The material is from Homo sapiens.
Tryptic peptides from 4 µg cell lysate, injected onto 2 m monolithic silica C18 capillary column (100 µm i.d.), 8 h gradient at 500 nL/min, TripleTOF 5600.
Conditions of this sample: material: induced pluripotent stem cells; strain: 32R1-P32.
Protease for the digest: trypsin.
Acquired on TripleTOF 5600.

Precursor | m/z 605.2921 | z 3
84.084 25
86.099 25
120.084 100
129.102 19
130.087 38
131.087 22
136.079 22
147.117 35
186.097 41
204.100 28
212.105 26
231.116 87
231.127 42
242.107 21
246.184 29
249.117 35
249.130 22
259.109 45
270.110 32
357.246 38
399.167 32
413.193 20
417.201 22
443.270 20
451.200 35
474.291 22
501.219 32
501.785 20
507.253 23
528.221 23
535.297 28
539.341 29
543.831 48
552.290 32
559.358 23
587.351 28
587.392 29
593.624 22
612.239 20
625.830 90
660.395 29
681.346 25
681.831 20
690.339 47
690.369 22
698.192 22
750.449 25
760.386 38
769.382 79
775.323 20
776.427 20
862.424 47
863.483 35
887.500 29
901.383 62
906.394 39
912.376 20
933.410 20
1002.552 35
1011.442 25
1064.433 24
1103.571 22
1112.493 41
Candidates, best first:
#1 EFGTEFTDHYIEVVK, probability 0.99
Mods: none; Elemental formula: C84H120N18O27; Intensity explained: 34%; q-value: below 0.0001; From protein: Atypical kinase COQ8B, mitochondrial (COQ8B, Q96D53)
Peak assignments:
ion	m/z
L/I immonium	86.099
F immonium	120.084
y1-H2O	129.102
y1-NH3	130.087
y2	246.184
b2-H2O	259.109
y4	474.291
y9²⁺	552.290
y10²⁺	625.830
y11-H2O²⁺	681.346
y11-NH3²⁺	681.831
y11²⁺	690.339
y6	750.449
y13-H2O²⁺	760.386
y13²⁺	769.382
y7	887.500
b9	1064.433
y9	1103.571